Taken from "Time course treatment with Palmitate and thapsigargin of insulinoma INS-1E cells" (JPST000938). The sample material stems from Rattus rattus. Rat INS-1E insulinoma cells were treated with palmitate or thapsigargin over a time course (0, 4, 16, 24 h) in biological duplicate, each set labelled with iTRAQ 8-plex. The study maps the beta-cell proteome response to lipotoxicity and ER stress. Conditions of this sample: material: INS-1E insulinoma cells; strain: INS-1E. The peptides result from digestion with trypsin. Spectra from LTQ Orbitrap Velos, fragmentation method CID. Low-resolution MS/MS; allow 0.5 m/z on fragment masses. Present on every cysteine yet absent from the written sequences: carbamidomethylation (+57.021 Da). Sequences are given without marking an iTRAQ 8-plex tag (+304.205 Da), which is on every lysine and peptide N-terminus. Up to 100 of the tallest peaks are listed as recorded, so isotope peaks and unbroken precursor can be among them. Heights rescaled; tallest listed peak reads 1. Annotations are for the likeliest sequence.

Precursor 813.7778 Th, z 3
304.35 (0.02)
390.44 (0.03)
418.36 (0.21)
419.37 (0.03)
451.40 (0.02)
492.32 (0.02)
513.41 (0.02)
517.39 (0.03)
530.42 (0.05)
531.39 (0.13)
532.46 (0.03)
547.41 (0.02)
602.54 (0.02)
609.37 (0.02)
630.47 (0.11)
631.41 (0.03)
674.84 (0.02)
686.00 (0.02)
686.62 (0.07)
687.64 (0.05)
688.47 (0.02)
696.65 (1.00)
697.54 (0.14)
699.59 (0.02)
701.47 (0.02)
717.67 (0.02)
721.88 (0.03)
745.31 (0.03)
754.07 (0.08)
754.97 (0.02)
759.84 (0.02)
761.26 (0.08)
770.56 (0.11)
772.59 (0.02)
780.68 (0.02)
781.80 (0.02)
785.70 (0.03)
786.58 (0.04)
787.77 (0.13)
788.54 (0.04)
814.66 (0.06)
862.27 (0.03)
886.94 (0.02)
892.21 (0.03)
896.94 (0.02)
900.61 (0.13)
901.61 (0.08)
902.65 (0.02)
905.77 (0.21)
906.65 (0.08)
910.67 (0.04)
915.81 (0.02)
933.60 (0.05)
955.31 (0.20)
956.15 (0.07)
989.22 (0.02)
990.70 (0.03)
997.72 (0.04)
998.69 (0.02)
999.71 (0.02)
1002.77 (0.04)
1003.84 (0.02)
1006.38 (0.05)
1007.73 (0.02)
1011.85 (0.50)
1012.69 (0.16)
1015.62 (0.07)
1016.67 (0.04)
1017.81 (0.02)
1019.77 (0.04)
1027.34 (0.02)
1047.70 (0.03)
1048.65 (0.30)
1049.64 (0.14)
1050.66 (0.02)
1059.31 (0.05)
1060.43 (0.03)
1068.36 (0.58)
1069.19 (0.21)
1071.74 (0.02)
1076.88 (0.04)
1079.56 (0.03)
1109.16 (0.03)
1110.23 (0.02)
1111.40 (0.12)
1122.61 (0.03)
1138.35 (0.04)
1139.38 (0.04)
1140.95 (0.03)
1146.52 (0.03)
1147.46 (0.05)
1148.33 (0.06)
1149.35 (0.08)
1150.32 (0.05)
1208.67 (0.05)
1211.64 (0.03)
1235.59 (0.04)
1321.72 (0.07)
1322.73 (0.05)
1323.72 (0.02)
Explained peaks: 530.42 is y4, 900.61 is y8, 1015.62 is y9, 696.65 is y12(2+), 754.07 is y13(2+), 905.77 is y16(2+), 955.31 is y17(2+), 1011.85 is y18(2+), 418.36 is b1, 531.39 is b2, 630.47 is b3, 717.67 is b4, 933.60 is b6, 1048.65 is b7, 770.56 is b11(2+), 786.58 is b5-18, 390.44 is a1, 602.54 is a3, 419.37 is b1 M+1, 532.46 is b2 M+1, 631.41 is b3 M+1, 901.61 is y8 M+1, 1016.67 is y9 M+1, 1049.64 is b7 M+1
Peptide call: LLVSSEDYGRDLTGVQNLR
Conf.: near certain
Modifications: only the fixed ones; Chemical formula: C98[13C]7H175N30[15N]O35; Calculated monoisotopic mass: 2438.3072 Da; Intensity explained: 49%; Backbone bonds with an ion: 9 of 18; Order not shown by the fragments: S5-E6, Y8-R10, L12-V15, Q16-R19